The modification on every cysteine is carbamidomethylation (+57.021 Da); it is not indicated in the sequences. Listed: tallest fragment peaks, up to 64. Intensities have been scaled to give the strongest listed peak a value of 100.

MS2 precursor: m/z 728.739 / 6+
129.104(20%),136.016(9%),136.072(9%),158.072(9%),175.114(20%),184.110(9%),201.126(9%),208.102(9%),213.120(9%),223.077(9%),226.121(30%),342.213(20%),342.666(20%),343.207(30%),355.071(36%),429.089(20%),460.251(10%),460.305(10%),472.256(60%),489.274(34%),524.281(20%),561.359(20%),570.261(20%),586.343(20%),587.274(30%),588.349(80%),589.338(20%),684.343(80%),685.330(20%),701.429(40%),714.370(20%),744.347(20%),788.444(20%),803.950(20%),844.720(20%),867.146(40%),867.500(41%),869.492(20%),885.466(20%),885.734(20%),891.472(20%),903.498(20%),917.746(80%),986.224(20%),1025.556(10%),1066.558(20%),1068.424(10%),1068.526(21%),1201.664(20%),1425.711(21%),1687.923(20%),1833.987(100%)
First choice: KNVFVIGATNRPDQIDPALLRPGRLDQLIYVPLPDEPAR
Match confidence: 90%
PTMs: none
Formula: C197H320N56O56
Theoretical neutral mass: 4366.3914 Da
Marked peaks: y33(2+) = 1833.987, y6 = 684.343, b5 = 588.349, y4 = 472.256, b6 = 701.429, y23(3+) = 867.146, b4 = 489.274, b2-17 = 226.121, y3 = 343.207, y5 = 587.274, b3 = 342.213, y6(2+) = 342.666, y5-17 = 570.261, b30(2+) = 1687.923, int. NVFV = 460.251, b19(2+) = 1025.556, immonium Y = 136.072

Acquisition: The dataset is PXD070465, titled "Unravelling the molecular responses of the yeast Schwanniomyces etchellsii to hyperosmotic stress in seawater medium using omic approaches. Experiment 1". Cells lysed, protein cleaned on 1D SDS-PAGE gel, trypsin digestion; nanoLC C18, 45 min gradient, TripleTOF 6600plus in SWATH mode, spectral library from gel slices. Recorded for this sample: organism: Schwanniomyces etchellsii; strain: CECT 11406; material: yeast cells. Digestion enzyme: trypsin. Measured on TripleTOF 6600+.